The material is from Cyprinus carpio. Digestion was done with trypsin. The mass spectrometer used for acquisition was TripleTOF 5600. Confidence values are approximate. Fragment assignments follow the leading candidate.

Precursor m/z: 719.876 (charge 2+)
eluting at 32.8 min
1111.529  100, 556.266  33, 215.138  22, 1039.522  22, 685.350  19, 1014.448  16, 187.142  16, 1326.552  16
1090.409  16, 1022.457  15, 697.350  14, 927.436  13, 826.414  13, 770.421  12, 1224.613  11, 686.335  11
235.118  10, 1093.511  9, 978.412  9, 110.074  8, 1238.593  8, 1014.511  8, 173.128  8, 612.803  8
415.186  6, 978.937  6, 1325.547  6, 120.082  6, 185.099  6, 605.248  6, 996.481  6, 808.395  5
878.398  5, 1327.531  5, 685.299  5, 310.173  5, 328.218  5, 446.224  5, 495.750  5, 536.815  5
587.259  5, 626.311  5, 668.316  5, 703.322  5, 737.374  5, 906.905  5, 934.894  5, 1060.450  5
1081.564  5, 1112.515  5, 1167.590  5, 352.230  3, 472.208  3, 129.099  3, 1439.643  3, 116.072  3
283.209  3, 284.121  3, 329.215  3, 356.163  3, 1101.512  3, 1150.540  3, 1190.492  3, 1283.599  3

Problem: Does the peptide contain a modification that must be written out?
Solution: No, none.

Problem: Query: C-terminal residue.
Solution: Lysine, written K.

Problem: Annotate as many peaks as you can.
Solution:
310.173,y2 +YK
626.311,y5 +TSQ
697.350,y6 +A
927.436,y8 +TE
1111.529,y10 +PS
556.266,y10 2+
1224.613,y11 +L
612.803,y11 2+
215.138,b2 +TL
328.218,b3 +L
808.395,y7-H2O
996.481,y9-H2O
1093.511,y10-H2O
187.142,a2

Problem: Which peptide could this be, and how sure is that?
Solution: TLLPSTEATSQYK
Reliability: 0.99
Lower-ranked matches: -

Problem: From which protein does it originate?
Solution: E1 ubiquitin-activating enzyme (A0A8C2J851), residues 863 to 875 (other genes whose proteins hold it: 14).

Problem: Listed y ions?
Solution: y2, y5, y6, y8, y10 and y11.

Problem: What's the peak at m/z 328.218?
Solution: For m/z 328.218, the assignment is b3: the first 3 residues (TLL), charge 1+.

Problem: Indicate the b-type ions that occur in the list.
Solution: b2 and b3.